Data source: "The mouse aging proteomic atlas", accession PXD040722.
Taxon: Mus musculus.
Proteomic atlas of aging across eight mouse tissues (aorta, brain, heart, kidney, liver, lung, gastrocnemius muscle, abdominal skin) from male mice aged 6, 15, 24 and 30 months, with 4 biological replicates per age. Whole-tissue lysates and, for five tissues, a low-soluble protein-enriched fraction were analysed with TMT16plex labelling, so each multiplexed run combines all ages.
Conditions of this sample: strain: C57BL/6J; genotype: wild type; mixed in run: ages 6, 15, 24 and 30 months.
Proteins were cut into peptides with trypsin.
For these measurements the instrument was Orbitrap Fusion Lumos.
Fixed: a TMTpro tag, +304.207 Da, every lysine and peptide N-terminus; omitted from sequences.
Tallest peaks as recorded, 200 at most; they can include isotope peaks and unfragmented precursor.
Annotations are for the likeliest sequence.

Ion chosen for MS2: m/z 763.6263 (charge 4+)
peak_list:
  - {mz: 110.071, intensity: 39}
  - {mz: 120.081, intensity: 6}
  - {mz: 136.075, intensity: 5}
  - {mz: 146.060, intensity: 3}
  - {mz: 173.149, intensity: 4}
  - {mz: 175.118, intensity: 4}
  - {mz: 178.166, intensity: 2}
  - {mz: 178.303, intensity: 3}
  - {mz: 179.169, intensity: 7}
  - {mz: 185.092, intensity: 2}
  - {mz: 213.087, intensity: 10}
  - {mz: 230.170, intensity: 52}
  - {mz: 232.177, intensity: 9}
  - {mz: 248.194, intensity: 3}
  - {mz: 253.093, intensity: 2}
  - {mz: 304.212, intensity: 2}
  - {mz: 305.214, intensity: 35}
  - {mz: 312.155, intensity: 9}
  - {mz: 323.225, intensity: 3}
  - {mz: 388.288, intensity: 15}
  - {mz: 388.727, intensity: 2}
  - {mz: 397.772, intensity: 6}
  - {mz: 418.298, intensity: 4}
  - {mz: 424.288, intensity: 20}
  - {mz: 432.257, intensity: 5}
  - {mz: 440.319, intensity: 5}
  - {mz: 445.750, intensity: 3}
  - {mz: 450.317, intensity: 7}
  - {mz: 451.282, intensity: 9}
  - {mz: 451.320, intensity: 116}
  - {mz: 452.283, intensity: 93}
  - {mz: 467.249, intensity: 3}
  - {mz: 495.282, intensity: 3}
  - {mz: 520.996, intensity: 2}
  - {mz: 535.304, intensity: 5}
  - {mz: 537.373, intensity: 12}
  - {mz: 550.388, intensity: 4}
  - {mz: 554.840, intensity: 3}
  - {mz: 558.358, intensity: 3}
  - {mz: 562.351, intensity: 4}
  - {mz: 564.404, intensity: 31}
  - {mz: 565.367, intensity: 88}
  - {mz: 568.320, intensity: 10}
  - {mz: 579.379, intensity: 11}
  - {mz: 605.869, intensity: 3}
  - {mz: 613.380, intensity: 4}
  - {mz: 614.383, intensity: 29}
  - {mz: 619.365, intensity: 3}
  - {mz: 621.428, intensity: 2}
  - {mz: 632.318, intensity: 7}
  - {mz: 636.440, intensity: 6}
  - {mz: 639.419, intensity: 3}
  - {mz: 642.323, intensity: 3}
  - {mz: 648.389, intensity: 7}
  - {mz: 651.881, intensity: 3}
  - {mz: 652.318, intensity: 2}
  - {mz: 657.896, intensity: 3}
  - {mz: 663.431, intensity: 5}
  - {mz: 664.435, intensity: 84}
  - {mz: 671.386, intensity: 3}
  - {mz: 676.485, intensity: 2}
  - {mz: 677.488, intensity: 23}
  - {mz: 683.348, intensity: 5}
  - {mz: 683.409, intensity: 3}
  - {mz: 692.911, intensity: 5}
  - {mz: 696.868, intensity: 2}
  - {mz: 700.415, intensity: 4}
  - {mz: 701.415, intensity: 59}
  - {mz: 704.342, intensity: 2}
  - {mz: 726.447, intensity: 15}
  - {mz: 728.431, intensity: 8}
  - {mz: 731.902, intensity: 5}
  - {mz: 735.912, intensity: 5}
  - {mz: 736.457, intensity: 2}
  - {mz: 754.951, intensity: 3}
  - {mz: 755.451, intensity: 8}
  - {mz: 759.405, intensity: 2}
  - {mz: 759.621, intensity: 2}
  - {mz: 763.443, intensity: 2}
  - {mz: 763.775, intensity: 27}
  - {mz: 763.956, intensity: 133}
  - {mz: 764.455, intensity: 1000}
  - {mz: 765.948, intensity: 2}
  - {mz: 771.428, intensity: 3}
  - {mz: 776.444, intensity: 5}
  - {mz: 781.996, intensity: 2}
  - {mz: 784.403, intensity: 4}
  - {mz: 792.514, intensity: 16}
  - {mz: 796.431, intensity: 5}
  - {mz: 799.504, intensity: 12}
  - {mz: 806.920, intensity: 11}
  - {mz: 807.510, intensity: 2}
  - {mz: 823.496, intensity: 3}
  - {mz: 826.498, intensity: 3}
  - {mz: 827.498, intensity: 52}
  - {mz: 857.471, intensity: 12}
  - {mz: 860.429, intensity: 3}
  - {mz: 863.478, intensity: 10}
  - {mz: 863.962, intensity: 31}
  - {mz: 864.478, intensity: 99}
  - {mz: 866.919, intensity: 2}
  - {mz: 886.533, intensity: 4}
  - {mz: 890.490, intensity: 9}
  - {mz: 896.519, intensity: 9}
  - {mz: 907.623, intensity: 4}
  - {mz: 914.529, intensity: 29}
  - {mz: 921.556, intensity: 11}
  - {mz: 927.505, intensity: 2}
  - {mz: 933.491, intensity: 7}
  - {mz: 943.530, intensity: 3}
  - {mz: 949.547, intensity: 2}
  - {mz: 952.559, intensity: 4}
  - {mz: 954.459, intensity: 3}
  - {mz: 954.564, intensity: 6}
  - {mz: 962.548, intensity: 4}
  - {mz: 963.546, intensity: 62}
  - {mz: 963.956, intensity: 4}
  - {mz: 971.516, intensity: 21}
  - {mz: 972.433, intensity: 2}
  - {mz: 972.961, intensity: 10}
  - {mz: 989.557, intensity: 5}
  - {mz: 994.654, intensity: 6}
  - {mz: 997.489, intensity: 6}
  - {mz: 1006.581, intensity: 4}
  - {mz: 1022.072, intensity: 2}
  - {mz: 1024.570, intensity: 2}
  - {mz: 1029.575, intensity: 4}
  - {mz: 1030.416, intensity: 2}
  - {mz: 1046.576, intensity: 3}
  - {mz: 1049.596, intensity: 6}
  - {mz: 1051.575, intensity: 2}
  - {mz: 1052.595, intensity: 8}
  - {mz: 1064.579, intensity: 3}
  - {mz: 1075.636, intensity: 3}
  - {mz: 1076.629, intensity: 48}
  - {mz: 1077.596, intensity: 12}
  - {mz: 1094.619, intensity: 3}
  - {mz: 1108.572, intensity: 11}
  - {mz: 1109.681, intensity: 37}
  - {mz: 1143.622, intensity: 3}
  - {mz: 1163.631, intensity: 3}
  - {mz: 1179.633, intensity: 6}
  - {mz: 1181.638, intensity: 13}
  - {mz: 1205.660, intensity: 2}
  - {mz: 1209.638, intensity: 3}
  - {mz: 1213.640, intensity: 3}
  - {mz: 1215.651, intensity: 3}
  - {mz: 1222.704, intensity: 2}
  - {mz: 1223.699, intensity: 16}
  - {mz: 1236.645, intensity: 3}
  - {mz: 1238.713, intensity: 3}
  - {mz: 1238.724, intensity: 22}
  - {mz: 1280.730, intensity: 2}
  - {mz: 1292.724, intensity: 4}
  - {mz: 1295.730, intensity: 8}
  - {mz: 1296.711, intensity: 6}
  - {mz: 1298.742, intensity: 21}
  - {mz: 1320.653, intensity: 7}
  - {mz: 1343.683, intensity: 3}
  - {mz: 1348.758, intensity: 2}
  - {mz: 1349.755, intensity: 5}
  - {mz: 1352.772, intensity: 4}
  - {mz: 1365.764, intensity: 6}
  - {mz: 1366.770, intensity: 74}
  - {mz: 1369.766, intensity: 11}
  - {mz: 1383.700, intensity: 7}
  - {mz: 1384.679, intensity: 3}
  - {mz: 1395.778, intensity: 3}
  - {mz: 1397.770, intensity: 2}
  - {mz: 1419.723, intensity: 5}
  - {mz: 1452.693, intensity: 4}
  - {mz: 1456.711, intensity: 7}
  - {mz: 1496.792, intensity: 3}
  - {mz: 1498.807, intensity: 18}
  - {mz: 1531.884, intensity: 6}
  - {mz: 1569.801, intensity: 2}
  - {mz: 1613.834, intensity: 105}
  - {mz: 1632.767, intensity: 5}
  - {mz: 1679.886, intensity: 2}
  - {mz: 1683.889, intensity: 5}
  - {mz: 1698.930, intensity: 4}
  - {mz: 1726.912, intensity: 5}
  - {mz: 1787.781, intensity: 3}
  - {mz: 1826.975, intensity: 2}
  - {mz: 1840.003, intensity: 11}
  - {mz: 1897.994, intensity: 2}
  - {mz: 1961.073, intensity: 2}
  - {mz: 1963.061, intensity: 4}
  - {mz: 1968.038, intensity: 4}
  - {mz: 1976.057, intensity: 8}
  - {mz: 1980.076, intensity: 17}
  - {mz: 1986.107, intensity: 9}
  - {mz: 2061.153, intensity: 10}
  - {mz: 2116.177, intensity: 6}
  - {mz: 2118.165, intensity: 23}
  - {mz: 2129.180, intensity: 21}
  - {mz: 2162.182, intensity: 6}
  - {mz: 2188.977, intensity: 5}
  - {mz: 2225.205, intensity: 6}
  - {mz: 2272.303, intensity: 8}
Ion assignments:
mz,ion
451.32,y1 +K
579.38,y2 +Q
726.45,y3 +F
432.26,y4(2+) +H
642.32,y8(2+)
1632.77,y11 +FSD
452.28,b1 +F
565.37,b2 +I
728.43,b3 +Y
857.47,b4 +E
971.52,b5 +N
1108.57,b6 +H
1320.65,b8 +PD
1419.72,b9 +V
2188.98,b16
562.35,y2-NH3
963.96,y14-NH3(2+)
652.32,b8-NH3(2+)
424.29,a1
537.37,a2
312.16,int(PDV)
110.07,imm H
120.08,imm F
136.08,imm Y
305.21,cleaved tag
Assignment: FIYENHPDVFSDSSMDHFQK [99%]
PTMs: only the fixed ones | Elemental formula: C126[13C]14H201N29[15N]4O41S | Theoretical neutral mass: 3050.4730 Da | Backbone bonds with an ion: 13 of 19 | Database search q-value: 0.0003 | Source protein: Myozenin-1 (Myoz1, Q9JK37) | Location: 70-89 | Neutral mass: 3050.476 Da | Order not shown by the fragments: P7-D8, F10-D12, S13-D16